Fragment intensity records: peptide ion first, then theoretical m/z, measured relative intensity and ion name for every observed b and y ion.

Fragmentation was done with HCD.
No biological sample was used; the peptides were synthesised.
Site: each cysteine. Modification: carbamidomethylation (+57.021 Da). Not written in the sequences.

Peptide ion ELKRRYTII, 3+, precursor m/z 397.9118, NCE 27
<pre>
132.102 <10000> [y1]
245.186 <321> [y2]
333.203 <1748> [y5²⁺]
342.219 <264> [b5²⁺]
411.253 <249> [y6²⁺]
423.751 <331> [b6²⁺]
474.275 <4675> [b7²⁺]
475.301 <2900> [y7²⁺]
509.297 <1305> [y4]
530.817 <6978> [b8²⁺]
531.843 <2280> [y8²⁺]
</pre>

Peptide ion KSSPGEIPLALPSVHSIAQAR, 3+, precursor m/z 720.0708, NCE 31
<pre>
175.119 <551> [y1]
216.134 <455> [b2]
246.156 <105> [y2]
303.166 <937> [b3]
350.187 <76> [b7²⁺]
374.215 <327> [y3]
391.717 <3215> [y7²⁺]
398.714 <1735> [b8²⁺]
400.219 <68> [b4]
441.251 <834> [y8²⁺]
445.252 <1259> [y4]
455.256 <460> [b9²⁺]
457.241 <101> [b5]
484.767 <410> [y9²⁺]
490.774 <1133> [b10²⁺]
533.294 <7930> [y10²⁺]
547.316 <467> [b11²⁺]
558.336 <1383> [y5]
586.283 <612> [b6]
589.836 <1133> [y11²⁺]
625.354 <473> [y12²⁺]
645.368 <4829> [y6]
681.896 <214> [y13²⁺]
699.367 <3132> [b7]
730.423 <3379> [y14²⁺]
757.422 <446> [b15²⁺]
782.427 <4817> [y7]
786.965 <592> [y15²⁺]
796.420 <100> [b8]
800.938 <353> [b16²⁺]
879.997 <82> [y17²⁺]
881.495 <775> [y8]
909.504 <1337> [b9]
928.523 <1141> [y18²⁺]
968.527 <1213> [y9]
972.039 <233> [y19²⁺]
980.541 <3840> [b10]
1015.555 <310> [y20²⁺]
1065.580 <10000> [y10]
1093.625 <2993> [b11]
1178.664 <736> [y11]
1249.701 <535> [y12]
1277.710 <208> [b13]
1376.778 <339> [b14]
1459.838 <1022> [y14]
</pre>

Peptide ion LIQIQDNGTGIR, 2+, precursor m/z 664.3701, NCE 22
<pre>
175.119 <1131> [y1]
227.175 <2246> [b2]
288.203 <386> [y2]
345.224 <869> [y3]
355.234 <7349> [b3]
430.715 <388> [y8²⁺]
446.272 <427> [y4]
468.318 <2203> [b4]
503.294 <983> [y5]
551.286 <10000> [y10²⁺]
596.377 <1222> [b5]
607.828 <1152> [y11²⁺]
617.337 <1237> [y6]
711.404 <470> [b6]
732.363 <4001> [y7]
825.446 <307> [b7]
860.422 <6621> [y8]
973.506 <6021> [y9]
983.516 <147> [b9]
1101.565 <3435> [y10]
1153.621 <150> [b11]
</pre>